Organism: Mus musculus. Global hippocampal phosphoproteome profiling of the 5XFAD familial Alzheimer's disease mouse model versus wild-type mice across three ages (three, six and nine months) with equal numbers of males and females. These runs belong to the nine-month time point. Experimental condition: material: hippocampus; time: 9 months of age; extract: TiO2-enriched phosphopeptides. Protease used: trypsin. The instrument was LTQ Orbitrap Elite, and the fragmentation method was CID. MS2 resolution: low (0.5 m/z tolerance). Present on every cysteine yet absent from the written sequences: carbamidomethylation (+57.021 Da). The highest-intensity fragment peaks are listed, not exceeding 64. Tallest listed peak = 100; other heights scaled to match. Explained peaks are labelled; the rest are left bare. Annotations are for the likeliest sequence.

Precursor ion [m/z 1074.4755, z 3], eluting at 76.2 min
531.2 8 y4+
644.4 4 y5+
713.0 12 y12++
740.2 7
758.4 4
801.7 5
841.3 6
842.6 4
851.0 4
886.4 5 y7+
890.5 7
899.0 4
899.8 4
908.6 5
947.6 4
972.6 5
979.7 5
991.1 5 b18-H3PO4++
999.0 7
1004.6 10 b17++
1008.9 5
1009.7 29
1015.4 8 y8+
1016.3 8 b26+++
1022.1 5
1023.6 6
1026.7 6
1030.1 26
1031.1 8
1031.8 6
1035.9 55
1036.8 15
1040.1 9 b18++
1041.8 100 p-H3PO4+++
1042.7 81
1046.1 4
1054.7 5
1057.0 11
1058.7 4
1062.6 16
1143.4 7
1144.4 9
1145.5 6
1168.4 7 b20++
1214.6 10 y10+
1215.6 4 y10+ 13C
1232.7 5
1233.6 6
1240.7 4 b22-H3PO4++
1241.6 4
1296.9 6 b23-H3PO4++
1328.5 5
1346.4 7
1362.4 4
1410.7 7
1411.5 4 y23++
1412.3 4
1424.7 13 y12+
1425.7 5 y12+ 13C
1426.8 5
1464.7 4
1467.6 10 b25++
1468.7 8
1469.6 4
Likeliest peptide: SVVNS(ph)PHHS(ph)TQSDTCPLAQEEILEINR [unlikely, 30%]; or SVVNS(ph)PHHSTQS(ph)DTCPLAQEEILEINR [unlikely, 30%]; or SVVNS(ph)PHHST(ph)QSDTCPLAQEEILEINR [unlikely, 10%]; or SVVNS(ph)PHHSTQSDT(ph)CPLAQEEILEINR [unlikely, 10%]
Protein: Voltage-gated potassium channel KCNC1 (Kcnc1, P15388)
Protein's organism: Mus musculus
Measured neutral mass: 3220.405 Da